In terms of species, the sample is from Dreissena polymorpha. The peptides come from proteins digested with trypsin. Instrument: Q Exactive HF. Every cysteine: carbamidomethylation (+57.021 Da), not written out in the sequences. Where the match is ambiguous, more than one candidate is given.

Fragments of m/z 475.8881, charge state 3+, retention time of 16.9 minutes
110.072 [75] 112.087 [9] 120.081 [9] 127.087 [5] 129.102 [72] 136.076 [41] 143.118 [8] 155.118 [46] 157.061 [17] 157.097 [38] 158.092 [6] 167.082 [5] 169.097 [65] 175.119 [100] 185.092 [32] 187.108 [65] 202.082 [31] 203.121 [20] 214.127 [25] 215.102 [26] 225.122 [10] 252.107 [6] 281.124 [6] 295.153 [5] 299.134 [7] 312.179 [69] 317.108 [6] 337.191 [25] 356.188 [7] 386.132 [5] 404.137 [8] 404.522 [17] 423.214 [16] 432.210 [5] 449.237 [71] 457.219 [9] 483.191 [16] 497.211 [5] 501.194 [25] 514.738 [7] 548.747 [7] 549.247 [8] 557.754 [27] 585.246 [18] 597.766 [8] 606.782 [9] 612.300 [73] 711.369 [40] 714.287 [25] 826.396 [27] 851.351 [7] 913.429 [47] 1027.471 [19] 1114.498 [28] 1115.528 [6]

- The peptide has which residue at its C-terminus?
  Arginine, i.e. R.

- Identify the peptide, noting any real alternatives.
  VDPSNSDVYHHR (prob. 0.99)

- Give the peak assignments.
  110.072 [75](H immonium) 112.087 [9](R-NH3 immonium) 120.081 [9](?) 127.087 [5](?) 129.102 [72](?) 136.076 [41](Y immonium) 143.118 [8](?) 155.118 [46](?) 157.061 [17](?) 157.097 [38](int. PS-CO) 158.092 [6](y1-NH3) 167.082 [5](int. PS-H2O) 169.097 [65](?) 175.119 [100](y1) 185.092 [32](int. PS) 187.108 [65](a2) 202.082 [31](int. SN) 203.121 [20](?) 214.127 [25](?) 215.102 [26](b2) 225.122 [10](y3++) 252.107 [6](?) 281.124 [6](int. PSN-H2O) 295.153 [5](y2-NH3) 299.134 [7](int. PSN) 312.179 [69](y2) 317.108 [6](int. NSD) 337.191 [25](?) 356.188 [7](y5++) 386.132 [5](?) 404.137 [8](?) 404.522 [17](y10+++) 423.214 [16](?) 432.210 [5](y3-NH3) 449.237 [71](y3) 457.219 [9](y7++) 483.191 [16](?) 497.211 [5](?) 501.194 [25](int. PSNSD) 514.738 [7](?) 548.747 [7](?) 549.247 [8](y9-NH3++) 557.754 [27](?) 585.246 [18](?) 597.766 [8](y10-NH3++) 606.782 [9](?) 612.300 [73](y4) 711.369 [40](y5) 714.287 [25](?) 826.396 [27](y6) 851.351 [7](?) 913.429 [47](y7) 1027.471 [19](y8) 1114.498 [28](?) 1115.528 [6](?)